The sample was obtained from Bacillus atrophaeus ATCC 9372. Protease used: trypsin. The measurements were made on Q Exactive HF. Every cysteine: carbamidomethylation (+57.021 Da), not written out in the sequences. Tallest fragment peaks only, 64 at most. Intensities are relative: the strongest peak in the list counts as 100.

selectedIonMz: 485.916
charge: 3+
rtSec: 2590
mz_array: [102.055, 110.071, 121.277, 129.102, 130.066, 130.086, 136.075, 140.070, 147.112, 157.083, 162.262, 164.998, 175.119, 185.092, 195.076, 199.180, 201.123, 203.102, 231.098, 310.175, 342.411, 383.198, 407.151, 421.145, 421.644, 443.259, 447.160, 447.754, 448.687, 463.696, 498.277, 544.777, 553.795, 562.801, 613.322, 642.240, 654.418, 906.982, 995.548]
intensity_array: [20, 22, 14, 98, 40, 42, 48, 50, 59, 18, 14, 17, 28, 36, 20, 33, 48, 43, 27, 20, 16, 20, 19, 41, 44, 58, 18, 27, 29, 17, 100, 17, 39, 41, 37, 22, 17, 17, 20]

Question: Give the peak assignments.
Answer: {"147.112": "y1", "310.175": "y2", "447.754": "y7^2", "995.548": "y8", "498.277": "y8^2", "562.801": "y9^2", "613.322": "y10^2", "231.098": "b2", "129.102": "y1-H2O", "130.086": "y1-NH3", "553.795": "y9-H2O^2", "102.055": "a1", "203.102": "a2", "201.123": "internal TV", "136.075": "imm(Y)"}

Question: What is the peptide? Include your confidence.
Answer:
1) ETTETVDRITYK: 0.99

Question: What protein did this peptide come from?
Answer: Undecaprenyl-diphosphatase (uppP, A0ABM5M0N4), residues 147 to 158.

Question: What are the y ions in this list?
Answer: y1, y2, y7, y8, y9 and y10.